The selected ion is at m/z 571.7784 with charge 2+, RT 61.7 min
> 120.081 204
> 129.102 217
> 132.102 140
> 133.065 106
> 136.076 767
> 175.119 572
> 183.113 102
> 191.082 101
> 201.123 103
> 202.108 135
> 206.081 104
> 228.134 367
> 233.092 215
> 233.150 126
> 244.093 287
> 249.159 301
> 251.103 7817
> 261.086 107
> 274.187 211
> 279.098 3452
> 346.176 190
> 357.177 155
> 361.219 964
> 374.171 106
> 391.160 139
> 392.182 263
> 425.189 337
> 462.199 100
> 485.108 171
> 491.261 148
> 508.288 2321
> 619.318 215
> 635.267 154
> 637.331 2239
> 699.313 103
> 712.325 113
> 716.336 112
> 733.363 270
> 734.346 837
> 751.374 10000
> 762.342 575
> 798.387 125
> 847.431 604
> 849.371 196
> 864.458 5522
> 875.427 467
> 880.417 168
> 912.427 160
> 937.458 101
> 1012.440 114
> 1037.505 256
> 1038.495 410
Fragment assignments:
m/z 175.119: y1
m/z 274.187: y2
m/z 361.219: y3
m/z 508.288: y4
m/z 637.331: y5
m/z 751.374: y6
m/z 864.458: y7
m/z 279.098: b2
m/z 392.182: b3
m/z 635.267: b5
m/z 491.261: y4-17
m/z 619.318: y5-18
m/z 733.363: y6-18
m/z 734.346: y6-17
m/z 847.431: y7-17
m/z 261.086: b2-18
m/z 374.171: b3-18
m/z 251.103: a2
m/z 228.134: int IN
m/z 244.093: int NE
m/z 357.177: int INE
m/z 391.160: int NEF
m/z 120.081: immonium F
m/z 136.076: immonium Y
Peptide matches:
  DYINEFSVR (confidence 0.99)
PTMs: none
Monoisotopic mass: 1141.5404 Da
Precursor mass error: +1.6 ppm
Share of listed intensity explained: 88%
Bond coverage: 7 of 8
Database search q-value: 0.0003
Organism: Homo sapiens
Measured neutral mass: 1141.542 Da

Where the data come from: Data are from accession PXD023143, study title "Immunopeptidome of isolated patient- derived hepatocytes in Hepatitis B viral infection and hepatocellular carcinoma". Taxonomy: Homo sapiens. Sample details: extract: HLA-I bound peptides (immunoprecipitation). The workflow contained no protease digestion step. Acquisition: HCD on Orbitrap Fusion Lumos.